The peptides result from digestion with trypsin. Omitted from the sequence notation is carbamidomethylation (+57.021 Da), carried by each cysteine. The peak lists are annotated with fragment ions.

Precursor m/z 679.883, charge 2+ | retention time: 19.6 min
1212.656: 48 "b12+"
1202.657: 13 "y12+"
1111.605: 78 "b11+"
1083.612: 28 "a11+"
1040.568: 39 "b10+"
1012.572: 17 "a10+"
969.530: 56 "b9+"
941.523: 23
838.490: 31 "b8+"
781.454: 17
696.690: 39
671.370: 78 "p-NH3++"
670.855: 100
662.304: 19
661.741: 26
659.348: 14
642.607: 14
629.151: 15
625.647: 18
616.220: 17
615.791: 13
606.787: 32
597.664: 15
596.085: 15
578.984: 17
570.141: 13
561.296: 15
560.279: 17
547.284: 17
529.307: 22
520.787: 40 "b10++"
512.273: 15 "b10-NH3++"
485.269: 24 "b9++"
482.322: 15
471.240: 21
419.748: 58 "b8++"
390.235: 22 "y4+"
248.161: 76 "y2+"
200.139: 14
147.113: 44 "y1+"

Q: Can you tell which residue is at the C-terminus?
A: The residue is lysine (K).

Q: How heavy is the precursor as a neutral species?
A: 1357.751 Da, obtained as 2 × (m/z − 1.00728).

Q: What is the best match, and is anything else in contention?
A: RVLIANNGMAATK [very strong, 99%]